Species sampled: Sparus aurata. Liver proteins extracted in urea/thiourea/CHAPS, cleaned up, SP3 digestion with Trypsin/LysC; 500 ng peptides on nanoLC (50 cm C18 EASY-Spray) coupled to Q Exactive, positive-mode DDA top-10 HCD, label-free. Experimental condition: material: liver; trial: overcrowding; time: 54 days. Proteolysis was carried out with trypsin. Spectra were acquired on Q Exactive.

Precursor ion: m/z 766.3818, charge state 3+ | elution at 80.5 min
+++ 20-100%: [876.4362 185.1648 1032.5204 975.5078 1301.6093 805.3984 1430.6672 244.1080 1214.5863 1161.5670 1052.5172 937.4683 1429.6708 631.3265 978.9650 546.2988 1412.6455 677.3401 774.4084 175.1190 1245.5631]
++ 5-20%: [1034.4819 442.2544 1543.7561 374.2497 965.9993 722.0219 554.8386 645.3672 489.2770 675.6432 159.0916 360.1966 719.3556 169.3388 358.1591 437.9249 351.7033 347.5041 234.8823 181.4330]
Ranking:
1) IVQGDELIQSYNYEGVDAKR (high, 99%)
Modifications: none
Molecular formula: C100H157N27O35
Monoisotopic mass: 2296.1335 Da
Error: -4.3 ppm
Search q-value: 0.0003
Protein's organism: Sparus aurata
Order not shown by the fragments: I1-Q3, G4-I8, Y11-N12, G15-V16, A18-K19
Fragment matches: a2+ (185.16), y11+ (1301.61), y12+ isotope (1430.67), y10+ (1214.59), y8+ (937.47), y12+ (1429.67), y17++ (978.97), y12-NH3+ (1412.65), y7+ (774.41), y1+ (175.12), y9-NH3+ (1034.48), y3+ (374.25), y6+ (645.37), y4+ (489.28), internal DEL (358.16)
Probable co-eluting peptide: GWEEGVAQMSVGQR, charge 2, m/z 767.36; its peaks: b2+ (244.11), y3+ (360.20), y5+ (546.30), y6+ (677.34), y7+ (805.40), y8+ (876.44), y9+ (975.51), y10+ (1032.52), y11+ (1161.57)